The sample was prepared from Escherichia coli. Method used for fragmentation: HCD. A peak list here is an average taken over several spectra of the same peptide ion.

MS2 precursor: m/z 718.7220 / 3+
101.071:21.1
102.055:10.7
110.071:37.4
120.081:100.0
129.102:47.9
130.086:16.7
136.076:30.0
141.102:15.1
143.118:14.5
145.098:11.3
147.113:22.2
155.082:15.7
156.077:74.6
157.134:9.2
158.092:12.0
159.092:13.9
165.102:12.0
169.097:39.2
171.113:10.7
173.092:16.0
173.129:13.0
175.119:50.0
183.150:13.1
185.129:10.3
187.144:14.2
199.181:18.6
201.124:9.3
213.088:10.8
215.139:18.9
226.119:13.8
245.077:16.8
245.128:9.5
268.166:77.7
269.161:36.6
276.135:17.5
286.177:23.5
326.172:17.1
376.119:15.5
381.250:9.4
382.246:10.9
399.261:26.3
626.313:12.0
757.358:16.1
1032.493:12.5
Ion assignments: 156.077 -> y1; 269.161 -> y2; 382.246 -> y3; 626.313 -> y5; 757.358 -> y6; 1032.493 -> y8; 173.092 -> b2; 286.177 -> b3; 399.261 -> b4; 155.082 -> b2-18; 268.166 -> b3-18; 381.250 -> b4-18; 145.098 -> a2; 141.102 -> int(PA-28); 143.118 -> int(AV-28); 169.097 -> int(PA); 171.113 -> int(AV); 187.144 -> int(TL-28); 215.139 -> int(TL); 245.077 -> int(DE); 276.135 -> int(FQ); 376.119 -> int(MDE); 101.071 -> Imm-Q; 102.055 -> Imm-E; 110.071 -> Imm-H; 120.081 -> Imm-F
Putative peptide: ATLLIETLPAVFQMDEILH (almost certain, 99%)
PTMs: none; Chemical formula: C99H160N22O29S; Species: Escherichia coli